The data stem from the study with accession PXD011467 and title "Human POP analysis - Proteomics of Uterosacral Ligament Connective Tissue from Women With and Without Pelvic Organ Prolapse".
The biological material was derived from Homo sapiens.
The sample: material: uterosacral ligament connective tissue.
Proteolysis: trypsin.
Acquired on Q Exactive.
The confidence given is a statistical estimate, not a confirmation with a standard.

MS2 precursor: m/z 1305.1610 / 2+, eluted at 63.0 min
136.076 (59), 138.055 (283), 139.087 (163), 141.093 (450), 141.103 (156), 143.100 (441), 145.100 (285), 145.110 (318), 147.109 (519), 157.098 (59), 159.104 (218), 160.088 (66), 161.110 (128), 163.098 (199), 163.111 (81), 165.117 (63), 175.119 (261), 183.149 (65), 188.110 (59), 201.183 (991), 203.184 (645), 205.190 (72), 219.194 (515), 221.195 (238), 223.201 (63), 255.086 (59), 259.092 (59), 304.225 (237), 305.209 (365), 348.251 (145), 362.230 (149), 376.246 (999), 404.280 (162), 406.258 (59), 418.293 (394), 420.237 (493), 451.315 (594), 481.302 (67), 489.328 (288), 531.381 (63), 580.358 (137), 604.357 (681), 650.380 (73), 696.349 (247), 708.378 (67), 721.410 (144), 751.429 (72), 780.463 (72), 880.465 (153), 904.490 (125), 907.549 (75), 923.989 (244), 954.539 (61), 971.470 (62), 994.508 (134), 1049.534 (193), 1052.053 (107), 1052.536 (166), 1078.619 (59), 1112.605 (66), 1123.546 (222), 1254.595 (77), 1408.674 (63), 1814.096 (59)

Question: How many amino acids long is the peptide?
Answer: 19 residues long.

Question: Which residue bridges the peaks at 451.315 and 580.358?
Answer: With a residue mass of 129.043, glutamate (E) matches the gap of 129.043.

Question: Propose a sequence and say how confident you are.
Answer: (itraq8)-ALDFENEMATAASSSSLEK(itraq8) (confidence 99%)

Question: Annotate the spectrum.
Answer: 451.315 is y1 | 580.358 is y2 | 780.463 is y4 | 954.539 is y6 | 1112.605 is y8 | 376.246 is b1 | 489.328 is b2 | 604.357 is b3 | 751.429 is b4 | 880.465 is b5 | 994.508 is b6 | 1123.546 is b7 | 1254.595 is b8 | 1408.674 is b10-H2O | 348.251 is a1 | 305.209 is whole tag

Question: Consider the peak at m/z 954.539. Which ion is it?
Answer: m/z 954.539 = y6; the last 6 residues (SSSLEK), charge 1+.